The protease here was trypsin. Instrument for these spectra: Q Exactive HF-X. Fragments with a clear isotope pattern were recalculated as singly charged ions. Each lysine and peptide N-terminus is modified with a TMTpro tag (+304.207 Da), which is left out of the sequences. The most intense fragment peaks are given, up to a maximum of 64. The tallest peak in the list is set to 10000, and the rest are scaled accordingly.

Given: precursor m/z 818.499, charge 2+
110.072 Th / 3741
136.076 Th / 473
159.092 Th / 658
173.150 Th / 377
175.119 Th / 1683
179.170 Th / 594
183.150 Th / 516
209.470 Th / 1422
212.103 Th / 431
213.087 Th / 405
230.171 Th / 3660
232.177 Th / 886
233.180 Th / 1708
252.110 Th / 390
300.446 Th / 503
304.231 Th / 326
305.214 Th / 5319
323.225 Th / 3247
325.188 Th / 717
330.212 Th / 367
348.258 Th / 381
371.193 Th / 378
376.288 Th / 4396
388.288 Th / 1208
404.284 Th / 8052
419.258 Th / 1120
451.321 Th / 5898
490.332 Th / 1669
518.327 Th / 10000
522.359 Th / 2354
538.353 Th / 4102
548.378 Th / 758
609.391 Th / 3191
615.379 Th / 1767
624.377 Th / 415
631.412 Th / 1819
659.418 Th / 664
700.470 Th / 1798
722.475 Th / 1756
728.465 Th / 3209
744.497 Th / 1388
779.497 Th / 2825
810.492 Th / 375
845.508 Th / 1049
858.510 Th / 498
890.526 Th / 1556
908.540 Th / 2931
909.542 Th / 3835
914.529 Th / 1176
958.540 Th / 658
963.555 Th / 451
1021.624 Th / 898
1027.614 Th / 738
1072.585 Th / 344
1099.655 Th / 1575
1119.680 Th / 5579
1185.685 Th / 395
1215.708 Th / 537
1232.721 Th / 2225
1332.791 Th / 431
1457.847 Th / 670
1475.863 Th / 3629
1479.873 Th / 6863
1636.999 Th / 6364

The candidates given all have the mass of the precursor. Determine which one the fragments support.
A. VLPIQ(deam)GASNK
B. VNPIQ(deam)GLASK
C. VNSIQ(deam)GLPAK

B - VNPIQ(deam)GLASK. Matched b and y ions stand at 4 for A, 15 for B and 6 for C.

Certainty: very strong, 99%
Peaks accounted for: 451.321 = y(1); 538.353 = y(2); 609.391 = y(3); 722.475 = y(4); 779.497 = y(5); 908.540 = y(6); 1021.624 = y(7); 1232.721 = y(9); 404.284 = b(1); 518.327 = b(2); 615.379 = b(3); 728.465 = b(4); 914.529 = b(6); 1027.614 = b(7); 1185.685 = b(9); 890.526 = y(6)-H2O; 376.288 = a(1); 490.332 = a(2); 700.470 = a(4); 212.103 = NP internal; 325.188 = NPI internal; 371.193 = Q(deam)GLA internal; 305.214 = tag ion